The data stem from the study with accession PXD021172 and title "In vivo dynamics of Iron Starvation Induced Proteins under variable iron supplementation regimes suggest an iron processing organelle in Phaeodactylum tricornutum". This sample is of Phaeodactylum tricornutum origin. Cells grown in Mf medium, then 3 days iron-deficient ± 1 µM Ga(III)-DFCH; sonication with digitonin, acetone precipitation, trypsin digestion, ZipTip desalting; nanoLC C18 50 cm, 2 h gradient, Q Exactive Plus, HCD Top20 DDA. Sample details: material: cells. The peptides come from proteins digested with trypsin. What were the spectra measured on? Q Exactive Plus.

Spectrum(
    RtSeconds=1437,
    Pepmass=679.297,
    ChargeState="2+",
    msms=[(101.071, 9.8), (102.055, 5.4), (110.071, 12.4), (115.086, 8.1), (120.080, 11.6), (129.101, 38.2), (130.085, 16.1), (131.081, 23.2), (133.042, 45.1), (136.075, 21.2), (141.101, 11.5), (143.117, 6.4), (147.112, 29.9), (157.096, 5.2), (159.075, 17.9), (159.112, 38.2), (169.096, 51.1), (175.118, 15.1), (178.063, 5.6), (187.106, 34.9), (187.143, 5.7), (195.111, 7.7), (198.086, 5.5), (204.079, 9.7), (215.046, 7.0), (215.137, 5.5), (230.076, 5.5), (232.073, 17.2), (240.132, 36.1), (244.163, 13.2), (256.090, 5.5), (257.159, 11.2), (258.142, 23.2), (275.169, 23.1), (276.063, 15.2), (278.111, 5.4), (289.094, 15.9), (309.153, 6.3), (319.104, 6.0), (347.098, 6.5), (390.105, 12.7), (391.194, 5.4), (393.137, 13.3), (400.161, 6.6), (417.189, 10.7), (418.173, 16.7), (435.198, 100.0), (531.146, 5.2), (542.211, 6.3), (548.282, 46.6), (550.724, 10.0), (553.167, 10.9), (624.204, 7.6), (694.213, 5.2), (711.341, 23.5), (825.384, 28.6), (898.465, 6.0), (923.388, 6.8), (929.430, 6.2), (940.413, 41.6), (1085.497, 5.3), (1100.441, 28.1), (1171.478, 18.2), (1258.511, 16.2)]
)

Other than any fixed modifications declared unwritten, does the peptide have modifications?
Yes, the following: carbamidomethylation on C4 and carbamidomethylation on C9.

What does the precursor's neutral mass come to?
M = (m/z − 1.00728) × 2 = 1356.579 Da.

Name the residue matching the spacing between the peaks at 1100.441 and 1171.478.
The residue mass of alanine (A) is 71.037, which matches the gap of 71.037.

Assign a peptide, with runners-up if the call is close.
VSAC(+57.02)DNYIC(+57.02)QK
Confidence in the match: very strong
Close rivals: none in contention

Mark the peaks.
imm Q	101.071
y1-H2O	129.101
y1-NH3	130.085
int(SA-CO)	131.081
imm C(cam)	133.042
imm Y	136.075
y1	147.112
int(SA)	159.075
a2	159.112
b2-H2O	169.096
b2	187.106
int(AC(+57.02)-CO)	204.079
int(DN)	230.076
int(AC(+57.02))	232.073
b3-H2O	240.132
y2-H2O	257.159
b3	258.142
y2	275.169
int(C(+57.02)D)	276.063
int(NY)	278.111
int(C(+57.02)Q)	289.094
int(SAC(+57.02))	319.104
int(AC(+57.02)D)	347.098
int(C(+57.02)DN)	390.105
int(NYI)	391.194
int(DNY)	393.137
b4-H2O	400.161
y3-H2O	417.189
b4	418.173
y3	435.198
y8-NH3^2	542.211
y4	548.282
y8^2	550.724
int(C(+57.02)DNY)	553.167
y5	711.341
y6	825.384
b8	923.388
y7	940.413
y8	1100.441
y9	1171.478
y10	1258.511